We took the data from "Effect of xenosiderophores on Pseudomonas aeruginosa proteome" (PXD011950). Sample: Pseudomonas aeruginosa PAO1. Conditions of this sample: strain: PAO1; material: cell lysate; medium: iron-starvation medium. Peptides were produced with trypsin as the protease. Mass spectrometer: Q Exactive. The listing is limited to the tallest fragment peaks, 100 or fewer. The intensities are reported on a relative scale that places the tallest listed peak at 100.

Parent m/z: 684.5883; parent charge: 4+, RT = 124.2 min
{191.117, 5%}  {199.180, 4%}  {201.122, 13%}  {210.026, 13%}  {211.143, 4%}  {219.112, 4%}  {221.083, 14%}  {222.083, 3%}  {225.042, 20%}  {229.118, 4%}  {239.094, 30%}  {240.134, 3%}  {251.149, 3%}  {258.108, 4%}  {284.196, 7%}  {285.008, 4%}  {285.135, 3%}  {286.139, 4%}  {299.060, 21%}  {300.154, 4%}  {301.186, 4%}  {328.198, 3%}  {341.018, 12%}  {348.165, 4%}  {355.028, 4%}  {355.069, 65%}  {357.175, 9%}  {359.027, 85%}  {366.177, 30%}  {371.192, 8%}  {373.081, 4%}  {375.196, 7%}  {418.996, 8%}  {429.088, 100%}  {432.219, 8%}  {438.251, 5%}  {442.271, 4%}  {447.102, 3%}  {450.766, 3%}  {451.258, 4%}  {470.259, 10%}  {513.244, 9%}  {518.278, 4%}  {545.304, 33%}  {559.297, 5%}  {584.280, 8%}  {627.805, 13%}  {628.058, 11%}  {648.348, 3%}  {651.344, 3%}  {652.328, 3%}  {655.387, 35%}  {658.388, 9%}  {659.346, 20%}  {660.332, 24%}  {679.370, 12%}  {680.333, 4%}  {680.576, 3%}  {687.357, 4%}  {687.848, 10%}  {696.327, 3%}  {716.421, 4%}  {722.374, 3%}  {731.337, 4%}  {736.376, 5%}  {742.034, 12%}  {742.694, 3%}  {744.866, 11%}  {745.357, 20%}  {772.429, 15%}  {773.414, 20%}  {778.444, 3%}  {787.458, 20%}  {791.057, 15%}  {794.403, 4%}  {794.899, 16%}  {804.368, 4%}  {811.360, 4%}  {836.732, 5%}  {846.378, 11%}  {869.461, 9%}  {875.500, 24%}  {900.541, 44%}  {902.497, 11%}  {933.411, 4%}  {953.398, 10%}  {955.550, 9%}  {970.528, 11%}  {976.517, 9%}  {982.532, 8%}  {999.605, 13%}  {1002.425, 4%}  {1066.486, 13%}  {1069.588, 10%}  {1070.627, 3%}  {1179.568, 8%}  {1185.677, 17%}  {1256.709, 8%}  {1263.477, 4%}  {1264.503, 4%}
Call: DLHFAFDSSKVDAADSEKLNGIAER
Assignment confidence: 99%
Theoretical neutral mass: 2734.3198 Da
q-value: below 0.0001
From protein: Probable outer membrane protein (PA1041, Q9I4T3)
Protein positions: 102-126
Neutral mass: 2734.324 Da
Peak annotations: 375.196 [y3]; 545.304 [y5]; 659.346 [y6]; 772.429 [y7]; 450.766 [y8++]; 687.357 [y13++]; 744.866 [y14++]; 794.403 [y15++]; 229.118 [b2]; 366.177 [b3]; 513.244 [b4]; 584.280 [b5]; 846.378 [b7]; 933.411 [b8]; 348.165 [b3-H2O]; 357.175 [b6-H2O++]; 1002.425 [b9-H2O]; 201.122 [a2]; 680.333 [parent-NH3++++]; 258.108 [internal DAA]; 286.139 [internal VDA]; 371.192 [internal GIAE]